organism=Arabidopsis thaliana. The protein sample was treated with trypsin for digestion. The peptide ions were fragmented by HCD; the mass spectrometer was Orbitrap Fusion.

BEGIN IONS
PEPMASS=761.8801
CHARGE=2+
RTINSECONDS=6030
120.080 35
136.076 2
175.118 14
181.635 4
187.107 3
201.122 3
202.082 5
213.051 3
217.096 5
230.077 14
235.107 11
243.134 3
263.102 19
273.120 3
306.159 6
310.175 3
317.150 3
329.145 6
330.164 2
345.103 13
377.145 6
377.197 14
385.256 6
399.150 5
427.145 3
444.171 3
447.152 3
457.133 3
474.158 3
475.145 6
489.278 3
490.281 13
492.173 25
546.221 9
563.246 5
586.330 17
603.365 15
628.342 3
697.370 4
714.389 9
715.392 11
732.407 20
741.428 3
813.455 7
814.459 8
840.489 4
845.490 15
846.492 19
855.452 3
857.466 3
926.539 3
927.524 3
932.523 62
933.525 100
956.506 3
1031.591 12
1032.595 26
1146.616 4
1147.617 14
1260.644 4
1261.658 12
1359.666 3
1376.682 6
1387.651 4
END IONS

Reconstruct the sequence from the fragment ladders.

In neutral form, the 2+ precursor at m/z 761.8801 has a mass of 1521.746 Da.

Beginning at water plus a proton (19.018), read the y ions from the C-terminus:
y1 175.118: +156.100 = R
y2 306.159: +131.041 = M
y3 377.197: +71.038 = A
y4 490.281: +113.084 = L/I
y5 603.365: +113.084 = L/I
y6 732.407: +129.042 = E
y7 845.490: +113.083 = L/I
y8 932.523: +87.033 = S
y9 1031.591: +99.068 = V
y10 1146.616: +115.025 = D
From the final y ion to the whole peptide (MH+): 376.14 = a stretch that the mass alone does not identify

b series, read from the N-terminus, beginning at a proton (1.007):
b2 263.102: +262.095 = a mass that would fit D + F, or M + M
b3 377.145: +114.043 = N
b4 492.173: +115.028 = D

The steps fix [gap 262.095]NDVSLELLAMR, where a mass stands for residues that they leave open. I and L are not distinguished.

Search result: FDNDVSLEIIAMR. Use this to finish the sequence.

262.095 Da is FD, whose residues add up to 262.095.
Its calculated mass is 1521.750 Da, and the precursor gives 1521.746.

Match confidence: very strong, 99%
Fragment matches: 120.08 -> imm. F, 175.12 -> y1, 187.11 -> int VS, 201.12 -> int SL, 202.08 -> int DN-CO, 230.08 -> int DN, 235.11 -> a2, 243.13 -> int LE, 263.10 -> b2, 306.16 -> y2, 329.15 -> int NDV, 330.16 -> int SLE, 345.10 -> int DND, 377.15 -> b3, 377.20 -> y3, 444.17 -> int DNDV, 474.16 -> b4-H2O, 475.15 -> b4-NH3, 490.28 -> y4, 492.17 -> b4, 603.37 -> y5, 714.39 -> y6-H2O, 732.41 -> y6, 845.49 -> y7, 932.52 -> y8, 1031.59 -> y9, 1146.62 -> y10